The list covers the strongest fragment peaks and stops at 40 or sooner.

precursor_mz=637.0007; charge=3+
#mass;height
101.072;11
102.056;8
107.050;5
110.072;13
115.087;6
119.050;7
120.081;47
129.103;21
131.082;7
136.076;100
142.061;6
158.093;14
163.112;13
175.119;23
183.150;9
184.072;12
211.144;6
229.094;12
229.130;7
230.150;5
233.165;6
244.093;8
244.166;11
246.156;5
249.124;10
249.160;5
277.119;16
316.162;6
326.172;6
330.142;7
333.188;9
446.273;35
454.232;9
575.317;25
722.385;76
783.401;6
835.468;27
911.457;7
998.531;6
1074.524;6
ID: (+57.02)-GNTKPIDQYIFELSAR, probability 0.75 / something unlisted, probability 0.25
Precursor neutral mass: 1907.980 Da
Assigned peaks:
m/z 175.119: y1
m/z 246.156: y2
m/z 333.188: y3
m/z 446.273: y4
m/z 575.317: y5
m/z 722.385: y6
m/z 835.468: y7
m/z 998.531: y8
m/z 229.094: b2
m/z 330.142: b3
m/z 783.401: b7
m/z 911.457: b8
m/z 1074.524: b9
m/z 158.093: y1-NH3
m/z 229.130: y2-NH3
m/z 316.162: y3-NH3
m/z 183.150: int(PI-CO)
m/z 211.144: int(PI)
m/z 230.150: int(TK)
m/z 244.093: int(DQ)
m/z 249.124: int(FE-CO)
m/z 277.119: int(FE)
m/z 326.172: int(PID)
m/z 454.232: int(PIDQ)
m/z 101.072: imm(Q)
m/z 102.056: imm(E)
m/z 120.081: imm(F)
m/z 136.076: imm(Y)

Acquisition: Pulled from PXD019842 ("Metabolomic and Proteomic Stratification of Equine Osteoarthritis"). Sampled organism(s): Equus caballus. Recorded for this sample: material: synovial fluid; extract: native (no depletion). Peptides were produced with trypsin as the protease. The instrument was Q Exactive.